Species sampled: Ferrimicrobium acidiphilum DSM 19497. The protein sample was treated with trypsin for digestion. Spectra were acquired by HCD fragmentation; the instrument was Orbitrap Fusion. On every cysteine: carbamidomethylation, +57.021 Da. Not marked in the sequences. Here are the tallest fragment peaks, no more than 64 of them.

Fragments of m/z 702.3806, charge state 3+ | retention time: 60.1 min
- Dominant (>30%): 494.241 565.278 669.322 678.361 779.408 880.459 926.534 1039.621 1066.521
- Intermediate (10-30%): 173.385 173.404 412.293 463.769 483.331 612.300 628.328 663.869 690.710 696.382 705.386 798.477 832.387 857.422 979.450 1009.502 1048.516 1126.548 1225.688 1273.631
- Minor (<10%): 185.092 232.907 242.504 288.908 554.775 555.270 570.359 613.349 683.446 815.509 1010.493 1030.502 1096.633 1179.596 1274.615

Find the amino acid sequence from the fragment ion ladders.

Precursor at m/z 702.3806 and 3+, hence neutral mass 2104.120 Da.

Take water plus a proton (19.018) as the start and read the y series from the C-terminus:
y? 494.241: +475.223 = a gap of unknown composition
y? 565.278: +71.037 = A
y? 678.361: +113.083 = L/I
y? 779.408: +101.047 = T
y? 880.459: +101.051 = T
y? 1009.502: +129.043 = E
y? 1066.521: +57.019 = G
y? 1179.596: +113.075 = L/I
End of the y ladder to MH+: 925.53 = a gap of unknown composition

From a start of one proton (1.007), the b ions read from the N-terminal end:
b? 412.293: +411.286 = a gap of unknown composition
b? 483.331: +71.038 = A
b? 570.359: +87.028 = S
b? 683.446: +113.087 = L/I
b? 798.477: +115.031 = D
b? 926.534: +128.057 = Q
b? 1039.621: +113.087 = L/I
b? 1096.633: +57.012 = G
b? 1225.688: +129.055 = E

Putting the steps together: [gap 411.286]ASLDQLGETTLA[gap 475.223]. This is not a full sequence. Leu and Ile weigh the same, so both are written L.

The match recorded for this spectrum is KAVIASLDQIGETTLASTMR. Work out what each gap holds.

The gap of 411.286 is KAVI, calculated 411.285.
The gap of 475.223 is STMR, calculated 475.221.
The peptide's calculated mass is 2104.120 Da.

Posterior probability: 99%
Matched peaks: 494.241 -> y4 | 565.278 -> y5 | 678.361 -> y6 | 779.408 -> y7 | 880.459 -> y8 | 1009.502 -> y9 | 1066.521 -> y10 | 1179.596 -> y11 | 412.293 -> b4 | 483.331 -> b5 | 570.359 -> b6 | 683.446 -> b7 | 798.477 -> b8 | 926.534 -> b9 | 463.769 -> b9^2+ | 1039.621 -> b10 | 1096.633 -> b11 | 1225.688 -> b12 | 613.349 -> b12^2+ | 663.869 -> b13^2+ | 1048.516 -> y10-H2O | 705.386 -> b14-H2O^2+ | 696.382 -> precursor-H2O^3+